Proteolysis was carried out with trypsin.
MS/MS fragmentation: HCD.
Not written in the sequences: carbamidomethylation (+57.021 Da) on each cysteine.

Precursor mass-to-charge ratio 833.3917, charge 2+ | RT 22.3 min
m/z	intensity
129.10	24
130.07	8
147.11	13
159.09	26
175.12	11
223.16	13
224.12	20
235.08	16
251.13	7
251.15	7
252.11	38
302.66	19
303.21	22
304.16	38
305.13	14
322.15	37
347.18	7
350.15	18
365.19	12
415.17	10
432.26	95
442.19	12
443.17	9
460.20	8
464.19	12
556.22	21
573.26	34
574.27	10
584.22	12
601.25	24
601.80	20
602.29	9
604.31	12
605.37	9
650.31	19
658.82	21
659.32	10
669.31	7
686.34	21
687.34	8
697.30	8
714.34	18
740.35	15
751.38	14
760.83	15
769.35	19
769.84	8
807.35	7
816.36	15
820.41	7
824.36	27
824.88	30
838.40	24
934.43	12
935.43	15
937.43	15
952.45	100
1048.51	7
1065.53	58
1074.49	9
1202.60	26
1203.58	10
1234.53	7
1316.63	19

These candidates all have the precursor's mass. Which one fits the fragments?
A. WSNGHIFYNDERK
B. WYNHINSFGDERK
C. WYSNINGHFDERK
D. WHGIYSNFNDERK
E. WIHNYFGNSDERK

B. b and y ions matched to peaks: 5 for A, 18 for B, 8 for C, 5 for D and 7 for E.

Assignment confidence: confident
Marked peaks: y1 at 147.11, y2 at 303.21, y3 at 432.26, y5 at 604.31, y6 at 751.38, y7 at 838.40, y8 at 952.45, y9 at 1065.53, y10 at 1202.60, y10^2 at 601.80, y11 at 1316.63, y11^2 at 658.82, y12^2 at 740.35, b2 at 350.15, b3 at 464.19, b4 at 601.25, b5 at 714.34, b10 at 1234.53, y1-H2O at 129.10, y8-H2O at 934.43, y8-NH3 at 935.43, y9-NH3 at 1048.51, y11-NH3^2 at 650.31, b4-NH3 at 584.22, b5-NH3 at 697.30, a2 at 322.15, a4 at 573.26, a5 at 686.34, precursor-NH3^2 at 824.88, internal-HI-CO at 223.16, internal-NH-CO at 224.12, internal-HI at 251.15, internal-NH at 252.11, internal-NHI at 365.19, internal-YNH at 415.17, imm. W at 159.09